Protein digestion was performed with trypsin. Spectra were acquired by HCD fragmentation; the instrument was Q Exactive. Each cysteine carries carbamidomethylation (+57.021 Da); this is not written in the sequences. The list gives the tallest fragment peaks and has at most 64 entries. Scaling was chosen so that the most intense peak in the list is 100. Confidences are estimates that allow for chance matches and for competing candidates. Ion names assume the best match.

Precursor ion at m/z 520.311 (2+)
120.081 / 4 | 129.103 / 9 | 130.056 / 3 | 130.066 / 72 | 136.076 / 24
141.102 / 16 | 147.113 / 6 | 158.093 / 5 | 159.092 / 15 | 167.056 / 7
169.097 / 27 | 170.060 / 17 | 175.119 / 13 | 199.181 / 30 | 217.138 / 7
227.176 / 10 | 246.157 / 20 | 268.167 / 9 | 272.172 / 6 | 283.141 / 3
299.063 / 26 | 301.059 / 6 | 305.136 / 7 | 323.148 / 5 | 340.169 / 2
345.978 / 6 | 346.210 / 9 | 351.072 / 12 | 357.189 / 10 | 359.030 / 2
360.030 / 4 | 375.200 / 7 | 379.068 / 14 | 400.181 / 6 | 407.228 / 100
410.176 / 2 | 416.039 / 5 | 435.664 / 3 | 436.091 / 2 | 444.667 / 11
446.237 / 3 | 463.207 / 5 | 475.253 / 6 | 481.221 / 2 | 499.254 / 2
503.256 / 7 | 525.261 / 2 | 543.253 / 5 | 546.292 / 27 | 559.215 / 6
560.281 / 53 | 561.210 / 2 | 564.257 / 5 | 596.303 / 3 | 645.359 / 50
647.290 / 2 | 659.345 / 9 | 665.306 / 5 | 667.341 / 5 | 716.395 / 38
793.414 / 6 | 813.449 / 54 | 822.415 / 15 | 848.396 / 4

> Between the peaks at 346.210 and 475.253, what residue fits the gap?
The residue mass of glutamate (E) is 129.043, which matches the gap of 129.043.

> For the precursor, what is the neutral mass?
1038.607 Da, from (m/z − 1.00728) × 2.

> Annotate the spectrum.
m/z 129.103: y1-H2O+
m/z 147.113: y1+
m/z 199.181: a2+
m/z 227.176: b2+
m/z 268.167: int. PAV
m/z 346.210: y4+
m/z 407.228: y9++
m/z 475.253: y5+
m/z 546.292: y6+
m/z 645.359: y7+
m/z 716.395: y8+
m/z 813.449: y9+

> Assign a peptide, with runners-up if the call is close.
LLPAVAEGAAK
Confidence: 0.99

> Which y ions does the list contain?
y1, y4, y5, y6, y7, y8 and y9.

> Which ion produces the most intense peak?
At m/z 407.228: y9++, corresponding to the last 9 residues (PAVAEGAAK), charge 2+.

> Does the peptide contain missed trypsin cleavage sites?
None were missed.